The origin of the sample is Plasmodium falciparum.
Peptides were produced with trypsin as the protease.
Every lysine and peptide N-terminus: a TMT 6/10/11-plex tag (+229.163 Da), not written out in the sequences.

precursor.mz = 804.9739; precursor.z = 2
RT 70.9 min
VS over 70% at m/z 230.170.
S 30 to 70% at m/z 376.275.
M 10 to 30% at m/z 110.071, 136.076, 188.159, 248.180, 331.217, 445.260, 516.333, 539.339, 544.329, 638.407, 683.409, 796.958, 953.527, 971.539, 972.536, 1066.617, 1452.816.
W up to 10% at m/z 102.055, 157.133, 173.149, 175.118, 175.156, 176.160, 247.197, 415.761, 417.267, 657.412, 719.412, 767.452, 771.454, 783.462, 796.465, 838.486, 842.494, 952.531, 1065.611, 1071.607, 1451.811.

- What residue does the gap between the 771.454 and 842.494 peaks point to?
  Spacing 71.040 -> alanine (A), residue mass 71.037.

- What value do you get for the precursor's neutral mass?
  Multiplying (m/z − 1.00728) by 2 gives a neutral mass of 1607.933 Da.

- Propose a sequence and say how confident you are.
  TNVLNAEVYK
Conf.: firm

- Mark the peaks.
  imm(E) (102.06) | imm(Y) (136.08) | tag ion (230.17) | b1 (331.22) | y1 (376.28) | a2 (417.27) | b2 (445.26) | a3 (516.33) | y2 (539.34) | b3 (544.33) | y3 (638.41) | b4 (657.41) | y4 (767.45) | b5 (771.45) | prec-NH3^2+ (796.47) | y5 (838.49) | b6 (842.49) | y6 (952.53) | b7-H2O (953.53) | b7 (971.54) | b7 13C (972.54) | y7 (1065.61)

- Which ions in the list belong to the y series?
  y1, y2, y3, y4, y5, y6 and y7.

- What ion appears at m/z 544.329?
  m/z 544.329 is b3: the first 3 residues (TNV), charge 1+.